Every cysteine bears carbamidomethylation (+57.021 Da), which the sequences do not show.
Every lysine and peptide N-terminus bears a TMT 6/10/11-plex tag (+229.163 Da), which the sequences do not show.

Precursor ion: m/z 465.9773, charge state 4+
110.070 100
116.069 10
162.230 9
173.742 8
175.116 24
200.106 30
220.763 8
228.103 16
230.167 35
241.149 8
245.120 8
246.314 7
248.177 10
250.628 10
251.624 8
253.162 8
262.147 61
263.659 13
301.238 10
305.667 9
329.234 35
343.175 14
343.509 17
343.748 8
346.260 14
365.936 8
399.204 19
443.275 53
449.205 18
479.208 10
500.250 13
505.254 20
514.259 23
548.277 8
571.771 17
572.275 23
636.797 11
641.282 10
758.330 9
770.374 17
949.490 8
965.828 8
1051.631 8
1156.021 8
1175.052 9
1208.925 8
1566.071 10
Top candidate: VNM[Oxidation]EDLREQ[Deamidated]THSR, 0.98
Matched intensity: 70%; Species: Mus musculus; Observed mass: 1859.880 Da
Peak identities: immonium H (110.070), y2 (262.147), b2 (443.275), cleaved tag (230.167), b1 (329.234), y3^2 (200.106), y1 (175.116), y8^2 (514.259), y9^2 M+1 (572.275), y8-H2O^2 (505.254), y3 (399.204), y7-NH3^2 (449.205), b5-CH4SO (770.374), y9^2 (571.771), y8^3 M+1 (343.509), y8^3 (343.175), y4 (500.250), a1 (301.238), y4^2 (250.628), y6 (758.330), y2-NH3 (245.120)

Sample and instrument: Sampled organism(s): Mus musculus. The study tests whether sitagliptin, an antidiabetic drug, reduces L-dopa-induced dyskinesia in a mouse model of Parkinson's disease made by unilateral 6-OHDA lesion. Lesioned mice received L-dopa with vehicle or with sitagliptin for 11 days, and striatal proteomes were compared by TMT 11-plex labelling with high-pH fractionation. The sample was digested using trypsin. Mass spectrometer: Orbitrap Exploris 240. Fragmentation method: HCD.